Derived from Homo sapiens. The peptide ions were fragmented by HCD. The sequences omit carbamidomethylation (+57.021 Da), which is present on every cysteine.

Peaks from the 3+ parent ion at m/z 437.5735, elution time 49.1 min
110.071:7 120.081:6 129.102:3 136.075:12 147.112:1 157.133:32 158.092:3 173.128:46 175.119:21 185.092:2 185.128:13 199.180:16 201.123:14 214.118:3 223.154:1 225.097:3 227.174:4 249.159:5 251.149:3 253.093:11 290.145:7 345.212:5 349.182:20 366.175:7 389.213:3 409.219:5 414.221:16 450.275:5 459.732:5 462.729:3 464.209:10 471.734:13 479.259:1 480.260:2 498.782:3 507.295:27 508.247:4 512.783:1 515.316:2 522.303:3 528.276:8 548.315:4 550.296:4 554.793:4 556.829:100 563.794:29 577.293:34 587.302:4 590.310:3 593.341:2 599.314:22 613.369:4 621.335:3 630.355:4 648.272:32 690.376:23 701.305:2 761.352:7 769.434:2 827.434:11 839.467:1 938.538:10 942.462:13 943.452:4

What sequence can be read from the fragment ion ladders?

In neutral form, the 3+ precursor at m/z 437.5735 has a mass of 1309.699 Da.

For the y series, read from the C-terminus and start from water plus a proton (19.018):
y1 175.119: +156.101 = R
y3 349.182: +174.063 = a gap consistent with S + S
y4 464.209: +115.027 = D
y5 577.293: +113.084 = L/I
y6 690.376: +113.083 = L/I
y7 827.434: +137.058 = H
y8 942.462: +115.028 = D
The last y ion falls 368.24 short of MH+, which corresponds to residues left unassigned

b series from the N-terminal end, starting value H+ (1.007):
b2 185.128: +184.121 = tentatively A + L/I, order unknown
b ion 621.335: +436.207 = residues left unassigned

From b 185.128, y 942.462 and the neutral mass: 184.12 = tentatively A + L/I, order unknown

Partial sequence: {184.121}{184.12}DHLLD{174.063}R. Any L could be I.

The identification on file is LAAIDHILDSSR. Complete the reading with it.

LA weighs 184.121, for the gap of 184.121.
AI weighs 184.121, for the gap of 184.12.
SS weighs 174.064, for the gap of 174.063.
The peptide's calculated mass is 1309.699 Da.

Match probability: 99%
Fragment annotation: 110.071 imm. H | 157.133 a2 | 158.092 y1-NH3 | 175.119 y1 | 185.128 b2 | 199.180 int IL-CO | 223.154 int HI-CO | 225.097 int DH-CO | 227.174 int IL | 251.149 int HI | 253.093 int DH | 349.182 y3 | 366.175 int IDH | 414.221 y7²⁺ | 462.729 y8-H2O²⁺ | 464.209 y4 | 471.734 y8²⁺ | 479.259 int IDHI | 528.276 y9²⁺ | 554.793 y10-H2O²⁺ | 563.794 y10²⁺ | 577.293 y5 | 590.310 y11-H2O²⁺ | 593.341 a6 | 599.314 y11²⁺ | 621.335 b6 | 690.376 y6 | 827.434 y7 | 942.462 y8